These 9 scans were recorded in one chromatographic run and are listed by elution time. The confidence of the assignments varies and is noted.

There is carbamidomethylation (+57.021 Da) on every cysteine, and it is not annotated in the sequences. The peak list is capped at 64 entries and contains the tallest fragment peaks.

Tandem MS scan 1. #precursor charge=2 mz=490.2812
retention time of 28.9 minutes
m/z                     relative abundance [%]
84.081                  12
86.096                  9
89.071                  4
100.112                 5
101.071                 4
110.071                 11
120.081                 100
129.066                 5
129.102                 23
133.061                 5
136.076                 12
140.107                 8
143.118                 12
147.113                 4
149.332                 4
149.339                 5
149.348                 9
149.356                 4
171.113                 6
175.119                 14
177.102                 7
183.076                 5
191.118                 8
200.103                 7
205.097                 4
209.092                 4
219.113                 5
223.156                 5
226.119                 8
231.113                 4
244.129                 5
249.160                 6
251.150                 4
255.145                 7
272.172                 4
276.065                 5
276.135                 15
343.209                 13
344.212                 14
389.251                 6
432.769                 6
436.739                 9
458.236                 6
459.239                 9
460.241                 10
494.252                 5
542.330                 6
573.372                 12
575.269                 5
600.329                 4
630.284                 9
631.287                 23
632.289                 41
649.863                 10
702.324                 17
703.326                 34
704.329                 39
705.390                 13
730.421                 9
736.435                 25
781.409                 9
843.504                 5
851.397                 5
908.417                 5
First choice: DKYK(prop)TLR (0.40)
Precursor neutral mass: 978.548 Da
Peak assignments: y1 +R 175.119, y3 +TL 389.251, y4 +K(prop) 573.372, y5 +Y 736.435, y6++ +K 432.769, b2 +DK 244.129, b2-H2O 226.119, imm(K-NH3) 84.081, imm(L/I) 86.096, imm(Y) 136.076

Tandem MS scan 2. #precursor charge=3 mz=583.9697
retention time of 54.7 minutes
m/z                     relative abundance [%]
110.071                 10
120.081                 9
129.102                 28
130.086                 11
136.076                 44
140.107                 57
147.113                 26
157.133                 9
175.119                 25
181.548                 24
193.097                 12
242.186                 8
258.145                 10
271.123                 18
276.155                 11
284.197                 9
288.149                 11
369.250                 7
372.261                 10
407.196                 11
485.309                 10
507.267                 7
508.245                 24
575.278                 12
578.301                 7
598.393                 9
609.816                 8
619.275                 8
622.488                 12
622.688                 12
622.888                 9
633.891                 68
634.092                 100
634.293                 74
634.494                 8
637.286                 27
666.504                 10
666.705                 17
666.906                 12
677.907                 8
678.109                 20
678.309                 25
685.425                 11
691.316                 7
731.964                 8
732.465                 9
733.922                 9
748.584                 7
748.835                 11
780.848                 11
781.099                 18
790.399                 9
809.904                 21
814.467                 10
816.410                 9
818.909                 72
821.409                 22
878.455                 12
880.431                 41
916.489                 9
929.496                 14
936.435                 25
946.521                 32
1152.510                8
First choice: IM(ox)K(prop)ELEIK(prop)EMMAR (0.70)
Precursor neutral mass: 1748.887 Da
Peak assignments: y1 +R 175.119, y4 +MMA 508.245, y5 +E 637.286, y6 +K(prop) 821.409, y12++ 818.909, b6 816.410, b7 +I 929.496, y5-H2O 619.275, y7-H2O 916.489, y12-H2O++ 809.904, parent-NH3+++ 578.301

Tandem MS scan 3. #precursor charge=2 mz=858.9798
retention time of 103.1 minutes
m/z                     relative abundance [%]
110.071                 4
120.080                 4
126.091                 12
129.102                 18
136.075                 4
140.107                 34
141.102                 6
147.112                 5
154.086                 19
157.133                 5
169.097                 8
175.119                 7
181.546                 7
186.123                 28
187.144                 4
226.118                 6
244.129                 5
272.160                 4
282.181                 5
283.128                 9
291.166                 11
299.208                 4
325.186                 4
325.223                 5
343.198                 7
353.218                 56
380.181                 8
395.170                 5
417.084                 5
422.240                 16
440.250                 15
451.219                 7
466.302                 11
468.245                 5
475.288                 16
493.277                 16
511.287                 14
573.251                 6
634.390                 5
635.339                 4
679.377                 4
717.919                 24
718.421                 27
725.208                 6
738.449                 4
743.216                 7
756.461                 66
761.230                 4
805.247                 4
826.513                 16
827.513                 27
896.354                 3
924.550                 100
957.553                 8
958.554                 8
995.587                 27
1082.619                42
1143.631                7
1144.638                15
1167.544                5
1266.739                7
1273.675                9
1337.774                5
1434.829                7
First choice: none found
Precursor neutral mass: 1715.945 Da

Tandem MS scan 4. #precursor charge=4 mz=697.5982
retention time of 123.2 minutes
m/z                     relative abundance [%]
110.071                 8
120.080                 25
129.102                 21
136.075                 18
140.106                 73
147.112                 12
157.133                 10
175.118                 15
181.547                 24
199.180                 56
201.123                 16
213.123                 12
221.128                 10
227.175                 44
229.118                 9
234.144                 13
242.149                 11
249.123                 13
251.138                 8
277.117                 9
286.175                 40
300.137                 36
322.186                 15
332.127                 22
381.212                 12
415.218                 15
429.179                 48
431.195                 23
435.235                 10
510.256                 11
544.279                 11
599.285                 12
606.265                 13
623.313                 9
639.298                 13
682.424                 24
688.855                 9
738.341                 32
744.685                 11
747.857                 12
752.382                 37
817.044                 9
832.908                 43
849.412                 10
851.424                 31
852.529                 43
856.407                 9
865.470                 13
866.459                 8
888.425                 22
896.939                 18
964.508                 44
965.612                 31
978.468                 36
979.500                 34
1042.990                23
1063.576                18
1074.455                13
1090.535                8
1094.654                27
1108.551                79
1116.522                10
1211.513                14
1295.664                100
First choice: LLLDTFEYQGLVK(prop)HTGGCHCGAVR (0.40)
Precursor neutral mass: 2786.364 Da
Peak assignments: y1 +R 175.118, y10 1074.455, y11 +H 1211.513, y11++ 606.265, y13++ +VK(prop) 747.857, y15++ +GL 832.908, y16++ +Q 896.939, y17++ +Y 978.468, y18++ +E 1042.990, y19++ +F 1116.522, y19+++ 744.685, b2 +LL 227.175, y16-NH3++ 888.425, a2 199.180, imm(H) 110.071, imm(F) 120.080, imm(Y) 136.075

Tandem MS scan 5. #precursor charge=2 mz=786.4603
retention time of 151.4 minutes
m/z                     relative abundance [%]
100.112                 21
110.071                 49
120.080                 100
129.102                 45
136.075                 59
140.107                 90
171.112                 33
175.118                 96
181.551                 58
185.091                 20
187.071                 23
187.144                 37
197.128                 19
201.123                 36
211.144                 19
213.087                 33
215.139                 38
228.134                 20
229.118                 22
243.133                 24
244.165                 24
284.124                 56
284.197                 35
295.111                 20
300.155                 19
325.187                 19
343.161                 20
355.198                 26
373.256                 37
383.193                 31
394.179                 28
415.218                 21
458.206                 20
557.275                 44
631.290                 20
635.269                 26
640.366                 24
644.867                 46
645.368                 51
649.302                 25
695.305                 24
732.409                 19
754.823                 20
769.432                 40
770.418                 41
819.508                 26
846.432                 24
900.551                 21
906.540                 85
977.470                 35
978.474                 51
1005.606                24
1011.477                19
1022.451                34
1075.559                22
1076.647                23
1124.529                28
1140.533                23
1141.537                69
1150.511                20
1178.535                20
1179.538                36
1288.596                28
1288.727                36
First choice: LGIPDAVSYIK(prop)K(prop)R (0.85)
Modifications: propionylation on K11 and propionylation on K12
Share of listed intensity explained: 27%
Taxon: Homo sapiens
Precursor neutral mass: 1570.906 Da
Peak assignments: y1 +R 175.118, y5 819.508, y6 +S 906.540, y7 +V 1005.606, y8 +A 1076.647, y10 +PD 1288.727, y10++ 644.867, b2 +LG 171.112, b3 +I 284.197, internal PDA 284.124, internal GIPD 383.193, imm(Y) 136.075, y10++ isotope 645.368

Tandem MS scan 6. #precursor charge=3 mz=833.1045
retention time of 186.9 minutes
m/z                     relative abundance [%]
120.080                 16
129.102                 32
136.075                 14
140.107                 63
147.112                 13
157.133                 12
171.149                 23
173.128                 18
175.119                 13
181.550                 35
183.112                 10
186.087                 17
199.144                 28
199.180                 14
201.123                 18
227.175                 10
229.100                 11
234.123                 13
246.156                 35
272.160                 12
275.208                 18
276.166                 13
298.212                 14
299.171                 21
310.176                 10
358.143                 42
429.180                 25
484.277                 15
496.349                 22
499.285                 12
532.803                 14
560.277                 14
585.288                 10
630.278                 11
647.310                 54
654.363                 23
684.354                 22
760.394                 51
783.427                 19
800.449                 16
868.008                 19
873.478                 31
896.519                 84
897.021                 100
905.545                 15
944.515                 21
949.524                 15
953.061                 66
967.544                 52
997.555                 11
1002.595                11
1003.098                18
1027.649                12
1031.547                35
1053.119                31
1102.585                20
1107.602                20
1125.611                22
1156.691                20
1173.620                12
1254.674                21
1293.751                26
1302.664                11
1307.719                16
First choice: SPASIEVVK(prop)PMEAASAILSQADAR (0.90)
Modifications: propionylation on K9
Share of listed intensity explained: 35%
Taxon: Homo sapiens
Precursor neutral mass: 2496.292 Da
Peak assignments: y1 +R 175.119, y2 +A 246.156, y5 +QAD 560.277, y6 +S 647.310, y7 +L 760.394, y8 +I 873.478, y9 +A 944.515, y10 +S 1031.547, y11 +A 1102.585, y12 +A 1173.620, y13 +E 1302.664, b6 585.288, b7 +V 684.354, b8 +V 783.427, b9 +K(prop) 967.544, b9++ 484.277, b10++ +P 532.803, y6-NH3 630.278, internal ASI 272.160, internal AIL 298.212, internal PME 358.143, internal PMEA 429.180

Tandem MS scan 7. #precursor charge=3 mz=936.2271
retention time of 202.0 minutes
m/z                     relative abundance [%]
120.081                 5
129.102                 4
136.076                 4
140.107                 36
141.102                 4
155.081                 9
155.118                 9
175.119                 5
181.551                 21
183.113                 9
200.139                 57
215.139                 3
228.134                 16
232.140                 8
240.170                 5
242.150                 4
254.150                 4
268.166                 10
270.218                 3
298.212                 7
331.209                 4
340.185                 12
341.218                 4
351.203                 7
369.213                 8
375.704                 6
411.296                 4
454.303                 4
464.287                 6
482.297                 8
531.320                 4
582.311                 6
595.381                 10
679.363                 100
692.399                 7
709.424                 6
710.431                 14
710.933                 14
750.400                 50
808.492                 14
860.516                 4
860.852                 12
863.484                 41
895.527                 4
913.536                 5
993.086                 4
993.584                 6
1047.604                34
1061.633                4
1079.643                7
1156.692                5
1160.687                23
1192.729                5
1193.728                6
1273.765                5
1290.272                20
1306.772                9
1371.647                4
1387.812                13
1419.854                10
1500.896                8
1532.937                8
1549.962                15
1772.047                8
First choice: NIPGITLLNVSK(prop)LNILK(prop)LAPGGHVGR (0.80)
Precursor neutral mass: 2805.659 Da
Peak assignments: y1 +R 175.119, y2 +G 232.140, y3 +V 331.209, y6 +GGH 582.311, y7 +P 679.363, y7++ 340.185, y8 +A 750.400, y8++ 375.704, y9 +L 863.484, y10 +K(prop) 1047.604, y11 +L 1160.687, y12 +I 1273.765, y13 +N 1387.812, y14 +L 1500.896, y16 +SK(prop) 1772.047, y18++ +NV 993.086, y21++ +TLL 1156.692, y24++ +PGI 1290.272, y24+++ 860.516, b2 +NI 228.134, b7 709.424, b12 1306.772, b13 +L 1419.854, b13++ 710.431, b7-NH3 692.399, a2 200.139, internal PG 155.081, internal IT 215.139, internal IPG 268.166, internal K(prop)L-CO 270.218, internal K(prop)L 298.212, internal LLN 341.218, internal PGIT 369.213, internal ILK(prop) 411.296, internal LNIL 454.303, internal PGITL 482.297, internal PGITLL 595.381, b13++ isotope 710.933, y24+++ isotope 860.852, y18++ isotope 993.584

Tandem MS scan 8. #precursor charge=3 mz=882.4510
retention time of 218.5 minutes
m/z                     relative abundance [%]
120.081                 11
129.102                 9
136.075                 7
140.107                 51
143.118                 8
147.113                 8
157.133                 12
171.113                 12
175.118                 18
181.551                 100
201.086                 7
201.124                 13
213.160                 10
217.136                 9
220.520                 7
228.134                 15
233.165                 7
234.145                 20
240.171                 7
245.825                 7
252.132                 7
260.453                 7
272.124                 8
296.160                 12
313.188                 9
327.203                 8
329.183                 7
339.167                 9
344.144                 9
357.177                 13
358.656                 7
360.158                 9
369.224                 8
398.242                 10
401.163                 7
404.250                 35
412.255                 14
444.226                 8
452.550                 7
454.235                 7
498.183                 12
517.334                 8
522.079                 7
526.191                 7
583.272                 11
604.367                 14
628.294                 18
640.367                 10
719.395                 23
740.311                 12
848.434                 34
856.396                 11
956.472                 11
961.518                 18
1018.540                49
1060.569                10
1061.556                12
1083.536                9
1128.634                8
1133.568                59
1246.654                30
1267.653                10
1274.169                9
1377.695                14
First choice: GDVENIEVVQK(prop)MLN(deam)GLEDSIGLSK via the M+1 peak (0.90)
Modifications: propionylation on K11 and deamidation on N14
Share of listed intensity explained: 56%
Taxon: Homo sapiens
Precursor neutral mass: 2644.331 Da (M+1 peak)
Peak assignments: y1 +K 147.113, y2 +S 234.145, y4 +GL 404.250, y5 +I 517.334, y6 +S 604.367, y7 +D 719.395, y8 +E 848.434, y9 +L 961.518, y10 +G 1018.540, y11 +N(deam) 1133.568, y12 +L 1246.654, y13 +M 1377.695, b3 +GDV 272.124, b4 +E 401.163, b6 +NI 628.294, b10 1083.536, b11 +K(prop) 1267.653, y1-H2O 129.102, b5-NH3 498.183, b7-NH3 740.311, internal GL-CO 143.118, internal GL 171.113, internal SI 201.124, internal NI 228.134, internal QK(prop) 313.188, internal VVQ 327.203, internal ENI-H2O 339.167, internal DVE 344.144, internal ENI 357.177, internal MLN(deam) 360.158, internal VQK(prop) 412.255, internal QK(prop)M 444.226

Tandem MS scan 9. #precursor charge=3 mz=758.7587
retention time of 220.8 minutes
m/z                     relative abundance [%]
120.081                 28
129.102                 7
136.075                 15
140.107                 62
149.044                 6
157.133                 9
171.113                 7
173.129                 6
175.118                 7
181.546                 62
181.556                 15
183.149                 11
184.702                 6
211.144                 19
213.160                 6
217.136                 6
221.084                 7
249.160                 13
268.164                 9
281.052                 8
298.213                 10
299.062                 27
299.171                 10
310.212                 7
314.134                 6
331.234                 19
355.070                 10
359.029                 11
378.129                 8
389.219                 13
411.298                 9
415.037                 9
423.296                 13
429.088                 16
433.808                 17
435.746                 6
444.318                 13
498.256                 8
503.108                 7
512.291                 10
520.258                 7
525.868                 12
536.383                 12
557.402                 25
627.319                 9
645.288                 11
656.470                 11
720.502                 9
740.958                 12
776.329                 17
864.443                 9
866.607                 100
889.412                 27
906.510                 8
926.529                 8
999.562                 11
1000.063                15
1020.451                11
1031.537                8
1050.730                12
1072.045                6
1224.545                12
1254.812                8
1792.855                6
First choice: FDDPGLMLMGFK(prop)PLVLLK(prop)K (0.85)
Modifications: propionylation on K12 and propionylation on K18
Share of listed intensity explained: 47%
Taxon: Homo sapiens
Precursor neutral mass: 2273.254 Da
Peak assignments: y2 +K(prop)K 331.234, y3 +L 444.318, y4 +L 557.402, y5 +V 656.470, y7 +PL 866.607, y7++ 433.808, y8 +K(prop) 1050.730, y8++ 525.868, y10 +GF 1254.812, b3 +FDD 378.129, b6 +PGL 645.288, b7 +M 776.329, b8 +L 889.412, b9 +M 1020.451, b11 +GF 1224.545, y1-H2O 129.102, internal PGL 268.164, internal PLV 310.212, internal GFK(prop) 389.219, internal LLK(prop) 411.298, internal PLVL 423.296, internal PGLML 512.291, internal MGFK(prop) 520.258, internal PLVLL 536.383, internal PLVLLK(prop) 720.502, imm(F) 120.081

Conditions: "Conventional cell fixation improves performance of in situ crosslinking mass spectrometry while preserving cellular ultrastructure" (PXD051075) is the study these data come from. The study covers Escherichia coli and Homo sapiens. Experimental condition: strain: A549; material: cells; treatment: 4% formaldehyde fixation; dose: 1 mM labeling reagent; time: 30 min labeling; medium: Ham's F-12K with 10% FBS. Enzyme used for proteolysis: trypsin. Which instrument and fragmentation? Orbitrap Eclipse and HCD.